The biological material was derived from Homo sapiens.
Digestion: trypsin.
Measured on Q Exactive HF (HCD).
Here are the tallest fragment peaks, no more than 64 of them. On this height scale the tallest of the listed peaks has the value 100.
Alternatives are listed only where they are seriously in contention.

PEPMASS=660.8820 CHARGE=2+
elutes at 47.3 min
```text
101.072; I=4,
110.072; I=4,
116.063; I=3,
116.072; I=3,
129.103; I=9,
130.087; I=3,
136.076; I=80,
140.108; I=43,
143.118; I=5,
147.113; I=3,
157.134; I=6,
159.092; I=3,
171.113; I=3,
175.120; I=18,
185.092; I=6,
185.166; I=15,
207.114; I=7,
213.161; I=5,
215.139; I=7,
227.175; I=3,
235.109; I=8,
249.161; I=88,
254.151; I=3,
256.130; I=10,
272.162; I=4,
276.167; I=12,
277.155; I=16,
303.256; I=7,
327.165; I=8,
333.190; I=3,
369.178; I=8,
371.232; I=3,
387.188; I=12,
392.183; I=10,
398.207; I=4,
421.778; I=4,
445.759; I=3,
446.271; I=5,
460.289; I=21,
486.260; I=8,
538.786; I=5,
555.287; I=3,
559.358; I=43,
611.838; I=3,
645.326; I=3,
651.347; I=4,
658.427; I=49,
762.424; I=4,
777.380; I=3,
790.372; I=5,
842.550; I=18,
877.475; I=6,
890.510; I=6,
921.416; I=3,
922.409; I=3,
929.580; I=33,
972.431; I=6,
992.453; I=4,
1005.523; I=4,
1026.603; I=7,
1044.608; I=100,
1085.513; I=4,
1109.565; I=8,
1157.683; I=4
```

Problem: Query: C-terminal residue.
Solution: Arginine, symbol R.

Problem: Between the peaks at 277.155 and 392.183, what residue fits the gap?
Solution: The gap equals 115.028 and corresponds to aspartate (D), which has a residue mass of 115.027.

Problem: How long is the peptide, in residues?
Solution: Length: 10 residues.

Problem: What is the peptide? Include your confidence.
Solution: YIDSK(prop)VVK(prop)TR
Chance of being right: 0.90

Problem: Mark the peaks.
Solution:
Y immonium 136.08
y1 175.12
a2 249.16
int. SK(prop)-H2O 254.15
int. SK(prop) 272.16
y2 276.17
b2 277.16
int. DSK(prop)-H2O 369.18
int. SK(prop)V 371.23
int. DSK(prop) 387.19
b3 392.18
y6²⁺ 421.78
y3 460.29
int. DSK(prop)V 486.26
y4 559.36
b5-H2O 645.33
y5 658.43
y6 842.55
y7 929.58
y8-H2O 1026.60
y8 1044.61
y9 1157.68